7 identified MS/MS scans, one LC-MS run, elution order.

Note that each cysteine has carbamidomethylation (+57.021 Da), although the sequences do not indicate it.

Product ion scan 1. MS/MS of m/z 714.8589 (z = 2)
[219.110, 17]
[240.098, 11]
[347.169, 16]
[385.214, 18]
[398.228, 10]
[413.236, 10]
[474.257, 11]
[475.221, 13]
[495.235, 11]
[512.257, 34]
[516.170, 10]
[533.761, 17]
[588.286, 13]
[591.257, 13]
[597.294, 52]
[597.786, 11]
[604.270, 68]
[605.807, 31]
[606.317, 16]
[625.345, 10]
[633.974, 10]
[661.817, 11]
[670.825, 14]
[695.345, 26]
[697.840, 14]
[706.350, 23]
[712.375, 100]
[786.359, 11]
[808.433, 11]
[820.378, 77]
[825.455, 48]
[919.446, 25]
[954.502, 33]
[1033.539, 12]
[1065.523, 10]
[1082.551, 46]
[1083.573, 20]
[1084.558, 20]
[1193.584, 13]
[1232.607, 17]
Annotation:
y4 512.257
y5 625.345
y6 712.375
y7 825.455
y7²⁺ 413.236
y8 954.502
y9 1082.551
y10²⁺ 605.807
b2 219.110
b3 347.169
b4 475.221
b5 604.270
y4-NH3 495.235
y6-NH3 695.345
y7-NH3 808.433
y9-NH3 1065.523
y10-NH3 1193.584
y10-NH3²⁺ 597.294
y11-NH3²⁺ 670.825
p-NH3²⁺ 706.350
Candidate peptides:
#1 AFQQEISLNHNK (prob. 99%)
Formula: C62H97N19O20
Explained intensity: 63%
Bond coverage: 7 of 11
Protein: Nesprin-1 (SYNE1, Q8NF91)
Measured neutral mass: 1427.703 Da
Stretches of unproven order: A1-F2, N9-K12

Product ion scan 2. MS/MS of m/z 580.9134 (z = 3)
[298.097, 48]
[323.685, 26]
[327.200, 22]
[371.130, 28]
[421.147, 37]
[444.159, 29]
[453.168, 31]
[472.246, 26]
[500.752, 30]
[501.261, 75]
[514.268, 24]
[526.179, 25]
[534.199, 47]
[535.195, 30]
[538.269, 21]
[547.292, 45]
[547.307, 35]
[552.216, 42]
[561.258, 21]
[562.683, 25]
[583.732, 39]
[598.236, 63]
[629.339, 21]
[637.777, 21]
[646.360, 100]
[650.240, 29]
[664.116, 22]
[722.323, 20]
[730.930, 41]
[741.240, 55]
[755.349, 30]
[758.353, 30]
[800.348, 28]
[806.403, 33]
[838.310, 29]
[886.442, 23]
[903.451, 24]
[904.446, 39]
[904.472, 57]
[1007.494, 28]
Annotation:
y4 547.307
y5 646.360
y5²⁺ 323.685
y6 806.403
y7 903.451
y8²⁺ 500.752
y12²⁺ 722.323
b2 298.097
b6 741.240
b6²⁺ 371.130
b7 838.310
y5-NH3 629.339
y7-NH3 886.442
Candidate peptides:
#1 CHPGECPPCVQMLR (prob. 90%)
Formula: C70H113N23O21S4
Explained intensity: 34%
Bond coverage: 6 of 13
Protein: NF-X1-type zinc finger protein NFXL1 (NFXL1, Q6ZNB6)
Measured neutral mass: 1739.718 Da
Stretches of unproven order: C1-H2, P3-C6, Q11-R14

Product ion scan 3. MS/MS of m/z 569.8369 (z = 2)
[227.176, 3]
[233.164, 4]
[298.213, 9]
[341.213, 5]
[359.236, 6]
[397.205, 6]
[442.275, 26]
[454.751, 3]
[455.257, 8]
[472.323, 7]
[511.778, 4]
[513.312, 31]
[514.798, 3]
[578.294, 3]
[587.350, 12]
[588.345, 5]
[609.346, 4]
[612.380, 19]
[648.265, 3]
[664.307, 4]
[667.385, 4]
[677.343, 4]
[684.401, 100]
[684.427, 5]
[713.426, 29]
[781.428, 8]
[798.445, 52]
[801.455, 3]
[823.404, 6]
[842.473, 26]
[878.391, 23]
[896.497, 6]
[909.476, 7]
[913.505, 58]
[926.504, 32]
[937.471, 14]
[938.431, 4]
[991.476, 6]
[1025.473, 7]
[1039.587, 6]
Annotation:
y9 926.504
b3 341.213
b8 798.445
y9-NH3 909.476
b8-NH3 781.428
Candidate peptides:
#1 IVQGLGVMPPK (prob. 90%)
Formula: C52H91N13O13S
Explained intensity: 19%
Bond coverage: 3 of 10
Protein: Nuclear factor related to kappa-B-binding protein (NFRKB, Q6P4R8)
Measured neutral mass: 1137.659 Da
Stretches of unproven order: I1-V2, G4-M8, P9-K11

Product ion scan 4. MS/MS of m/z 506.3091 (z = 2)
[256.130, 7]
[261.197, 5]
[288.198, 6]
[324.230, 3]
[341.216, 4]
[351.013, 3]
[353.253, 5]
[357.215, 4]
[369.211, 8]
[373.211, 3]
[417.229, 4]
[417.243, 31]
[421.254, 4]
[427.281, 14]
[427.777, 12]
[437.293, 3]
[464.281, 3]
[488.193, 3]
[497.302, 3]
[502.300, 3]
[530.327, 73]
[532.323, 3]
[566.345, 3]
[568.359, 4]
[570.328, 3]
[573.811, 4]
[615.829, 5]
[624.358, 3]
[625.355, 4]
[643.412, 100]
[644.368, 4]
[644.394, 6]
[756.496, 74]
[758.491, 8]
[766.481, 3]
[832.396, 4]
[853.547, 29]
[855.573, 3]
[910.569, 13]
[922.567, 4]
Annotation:
y2 288.198
y3 417.243
y4 530.327
y5 643.412
y6 756.496
y7 853.547
y7²⁺ 427.281
y8 910.569
b3 256.130
b4 369.211
b5-H2O 464.281
a4 341.216
p-H2O²⁺ 497.302
Candidate peptides:
#1 TGPLLIELR (prob. 99%)
Formula: C46H82N12O13
Explained intensity: 76%
Bond coverage: 7 of 8
Protein: Calpain-7 (CAPN7, Q9Y6W3)
Measured neutral mass: 1010.604 Da
Stretches of unproven order: L8-R9

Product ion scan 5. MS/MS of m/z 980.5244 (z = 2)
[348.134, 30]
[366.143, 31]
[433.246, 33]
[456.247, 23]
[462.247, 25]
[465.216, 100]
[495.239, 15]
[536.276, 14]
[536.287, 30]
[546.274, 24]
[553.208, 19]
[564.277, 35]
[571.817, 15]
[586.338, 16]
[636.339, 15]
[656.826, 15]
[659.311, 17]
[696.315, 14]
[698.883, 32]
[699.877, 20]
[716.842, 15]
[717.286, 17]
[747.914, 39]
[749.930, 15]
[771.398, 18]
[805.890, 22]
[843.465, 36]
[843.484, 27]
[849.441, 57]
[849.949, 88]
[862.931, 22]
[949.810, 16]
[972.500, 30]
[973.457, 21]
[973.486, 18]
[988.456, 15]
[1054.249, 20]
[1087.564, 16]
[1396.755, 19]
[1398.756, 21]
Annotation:
y7 843.484
y12 1396.755
y12²⁺ 698.883
b3 366.143
b4 465.216
b5 564.277
b3-H2O 348.134
b5-H2O 546.274
a5 536.287
int(SFVV) 433.246
Candidate peptides:
#1 MSFVVPNQTLPQLNIMK (prob. 90%)
Formula: C88H146N22O24S2
Explained intensity: 34%
Bond coverage: 4 of 16
Protein: Inositol polyphosphate 5-phosphatase OCRL (OCRL, Q01968)
Measured neutral mass: 1959.034 Da
Stretches of unproven order: M1-F3, P6-L10, P11-K17

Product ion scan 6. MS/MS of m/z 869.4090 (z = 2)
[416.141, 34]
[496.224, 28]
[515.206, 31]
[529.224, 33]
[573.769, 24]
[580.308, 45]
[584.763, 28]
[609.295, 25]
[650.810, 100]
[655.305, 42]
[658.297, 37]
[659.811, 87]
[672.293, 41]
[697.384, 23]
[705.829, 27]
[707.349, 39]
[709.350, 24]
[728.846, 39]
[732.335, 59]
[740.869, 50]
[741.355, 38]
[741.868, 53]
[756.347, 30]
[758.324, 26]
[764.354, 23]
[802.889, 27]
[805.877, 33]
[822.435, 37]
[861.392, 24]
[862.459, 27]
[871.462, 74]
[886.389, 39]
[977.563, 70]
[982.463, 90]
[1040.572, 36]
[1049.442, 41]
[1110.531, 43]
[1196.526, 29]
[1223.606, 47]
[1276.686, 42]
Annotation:
y4 580.308
y5 709.350
y6 822.435
y7 982.463
y8 1110.531
y9 1223.606
b5 515.206
b7 756.347
int(DDNA) 416.141
Candidate peptides:
#1 VDDNALQCLEEYLR (prob. 90%)
Formula: C73H116N20O27S
Explained intensity: 23%
Bond coverage: 6 of 13
Protein: Beta-1,3-galactosyl-O-glycosyl-glycoprotein beta-1,6-N-acetylglucosaminyltransferase 3 (GCNT3, O95395)
Measured neutral mass: 1736.803 Da
Stretches of unproven order: V1-A5, E11-R14

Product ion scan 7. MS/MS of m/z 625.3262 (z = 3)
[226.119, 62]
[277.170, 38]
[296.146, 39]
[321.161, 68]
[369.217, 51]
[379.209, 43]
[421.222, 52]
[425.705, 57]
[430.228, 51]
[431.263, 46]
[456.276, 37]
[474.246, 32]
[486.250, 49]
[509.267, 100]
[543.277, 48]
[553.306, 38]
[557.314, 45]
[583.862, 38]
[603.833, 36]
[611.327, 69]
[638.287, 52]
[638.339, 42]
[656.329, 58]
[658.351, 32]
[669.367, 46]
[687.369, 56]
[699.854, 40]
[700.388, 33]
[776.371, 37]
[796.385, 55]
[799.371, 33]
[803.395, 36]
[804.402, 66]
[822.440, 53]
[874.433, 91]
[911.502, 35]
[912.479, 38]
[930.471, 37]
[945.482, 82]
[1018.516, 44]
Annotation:
y4 509.267
y5 656.329
y6 803.395
y7 874.433
y8 945.482
b6 557.314
y13-H2O²⁺ 699.854
Candidate peptides:
#1 TLSGVVEATAAAFFNTFK (prob. 90%)
Formula: C87H132N20O26
Explained intensity: 23%
Bond coverage: 6 of 17
Protein: Mucin-5AC (MUC5AC, P98088)
Measured neutral mass: 1872.957 Da
Stretches of unproven order: T1-V6, E7-A10, N15-K18

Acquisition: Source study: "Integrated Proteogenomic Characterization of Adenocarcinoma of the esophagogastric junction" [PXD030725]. The sample analysed here came from Homo sapiens. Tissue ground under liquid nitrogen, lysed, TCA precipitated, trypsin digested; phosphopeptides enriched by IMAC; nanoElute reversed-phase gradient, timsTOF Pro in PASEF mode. The sample: material: esophagogastric junction tissue. Proteolysis: trypsin.